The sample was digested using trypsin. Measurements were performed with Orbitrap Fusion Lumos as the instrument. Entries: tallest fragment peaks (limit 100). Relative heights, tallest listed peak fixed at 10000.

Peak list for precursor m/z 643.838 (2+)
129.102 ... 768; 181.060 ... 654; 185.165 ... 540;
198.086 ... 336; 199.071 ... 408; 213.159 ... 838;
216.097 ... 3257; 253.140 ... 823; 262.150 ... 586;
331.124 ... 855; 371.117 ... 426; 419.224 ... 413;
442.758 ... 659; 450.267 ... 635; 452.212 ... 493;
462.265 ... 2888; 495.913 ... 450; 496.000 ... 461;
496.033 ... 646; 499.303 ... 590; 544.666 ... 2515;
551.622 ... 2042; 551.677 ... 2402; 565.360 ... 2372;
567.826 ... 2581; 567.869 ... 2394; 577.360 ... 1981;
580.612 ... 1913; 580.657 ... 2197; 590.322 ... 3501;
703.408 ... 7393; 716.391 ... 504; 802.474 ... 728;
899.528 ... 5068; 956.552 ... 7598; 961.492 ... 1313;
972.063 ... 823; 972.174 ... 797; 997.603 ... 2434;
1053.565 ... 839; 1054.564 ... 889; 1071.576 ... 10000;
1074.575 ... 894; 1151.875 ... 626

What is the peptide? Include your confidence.
1. SQDGPVLQSLSR (confidence 0.99)

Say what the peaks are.
1071.58 y10+, 956.55 y9+, 703.41 y6+, 899.53 y8+, 590.32 y5+, 216.10 b2+, 462.27 y4+, 1054.56 y10-H2O+ isotope, 331.12 b3+, 1053.57 y10-H2O+, 213.16 internal-VL, 802.47 y7+, 450.27 y8++, 262.15 y2+, 185.17 internal-VL-CO, 371.12 b4-NH3+, 199.07 b2-NH3+, 198.09 b2-H2O+